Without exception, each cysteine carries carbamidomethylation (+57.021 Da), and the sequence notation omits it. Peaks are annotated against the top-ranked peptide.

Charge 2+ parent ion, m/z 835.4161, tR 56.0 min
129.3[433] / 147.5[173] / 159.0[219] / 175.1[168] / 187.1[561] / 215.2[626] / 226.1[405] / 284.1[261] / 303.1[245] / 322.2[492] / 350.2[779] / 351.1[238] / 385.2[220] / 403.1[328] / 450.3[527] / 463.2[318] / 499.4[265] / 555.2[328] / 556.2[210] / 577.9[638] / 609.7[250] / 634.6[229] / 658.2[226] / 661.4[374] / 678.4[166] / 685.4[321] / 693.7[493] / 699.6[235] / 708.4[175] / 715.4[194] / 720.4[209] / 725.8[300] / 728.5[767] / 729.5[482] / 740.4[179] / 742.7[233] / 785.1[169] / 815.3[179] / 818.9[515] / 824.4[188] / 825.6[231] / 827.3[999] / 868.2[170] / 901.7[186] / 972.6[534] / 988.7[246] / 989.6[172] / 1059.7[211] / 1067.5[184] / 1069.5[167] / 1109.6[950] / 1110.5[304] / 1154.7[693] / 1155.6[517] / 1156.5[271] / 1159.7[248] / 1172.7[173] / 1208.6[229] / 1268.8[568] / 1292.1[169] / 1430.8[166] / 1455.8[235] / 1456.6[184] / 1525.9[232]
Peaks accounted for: 175.1 (y1 +R); 303.1 (y3 +AG); 450.3 (y4 +F); 693.7 (y6 +KD); 824.4 (y7 +M); 1067.5 (y9 +NE); 1154.7 (y10 +S); 577.9 (y10++); 634.6 (y11++ +I); 1455.8 (y13 +ST); 728.5 (y13++); 785.1 (y14++ +L); 215.2 (b2 +TL); 403.1 (b4 +ST); 284.1 (b3-H2O); 385.2 (b4-H2O); 187.1 (a2); 1155.6 (y10 M+1); 1456.6 (y13 M+1)
Best match: TLSTISNEMKDFAGR
Certainty: 99%
Modified residues: none; Elemental formula: C70H116N20O25S; Calculated mass: 1668.8141 Da; Matched intensity: 34%; Backbone bonds with an ion: 10 of 14; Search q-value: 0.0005; Measured neutral mass: 1668.818 Da

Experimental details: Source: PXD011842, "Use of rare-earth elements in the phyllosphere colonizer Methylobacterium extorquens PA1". Sample origin: Methylorubrum extorquens PA1. Cleaved with trypsin. Fragmentation: HCD; instrument: Orbitrap Fusion. Expect fragment mass errors of up to 0.5 m/z.